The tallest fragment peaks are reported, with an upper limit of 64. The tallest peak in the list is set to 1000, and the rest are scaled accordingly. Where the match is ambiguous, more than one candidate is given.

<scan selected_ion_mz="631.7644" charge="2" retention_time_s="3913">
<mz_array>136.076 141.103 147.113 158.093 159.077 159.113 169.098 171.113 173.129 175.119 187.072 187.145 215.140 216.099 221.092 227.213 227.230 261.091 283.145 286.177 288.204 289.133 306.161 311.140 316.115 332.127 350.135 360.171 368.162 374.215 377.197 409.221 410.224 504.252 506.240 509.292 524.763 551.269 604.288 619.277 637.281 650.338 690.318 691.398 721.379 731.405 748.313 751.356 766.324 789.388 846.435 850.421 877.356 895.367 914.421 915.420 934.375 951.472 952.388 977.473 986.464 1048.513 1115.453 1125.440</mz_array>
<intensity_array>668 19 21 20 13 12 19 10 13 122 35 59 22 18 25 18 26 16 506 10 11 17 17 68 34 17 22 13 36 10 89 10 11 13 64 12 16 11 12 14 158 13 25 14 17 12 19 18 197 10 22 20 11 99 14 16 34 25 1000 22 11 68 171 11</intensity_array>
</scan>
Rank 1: FYGEEMEAMR
Match confidence: very strong, 99%
Modified residues: none | Calculated monoisotopic mass: 1261.5107 Da | Precursor mass error: +2.8 ppm | Share of listed intensity explained: 84% | Bond coverage: 9 of 9 | Neutral mass: 1261.514 Da | Stretches of unproven order: none
Identified fragments: 136.076 [immonium Y], 158.093 [y1-NH3], 159.077 [internal-GE-CO], 175.119 [y1], 187.072 [internal-GE], 221.092 [internal-YG], 261.091 [internal-EM], 283.145 [a2], 289.133 [y2-NH3], 306.161 [y2], 311.140 [b2], 316.115 [internal-GEE], 332.127 [internal-MEA], 350.135 [internal-YGE], 360.171 [y3-NH3], 368.162 [b3], 377.197 [y3], 506.240 [y4], 637.281 [y5], 748.313 [y6-H2O], 766.324 [y6], 877.356 [y7-H2O], 895.367 [y7], 934.375 [y8-H2O], 952.388 [y8], 1115.453 [y9]

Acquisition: Source organism: Danio rerio. Proteins were cut into peptides with trypsin. Fragmented by HCD.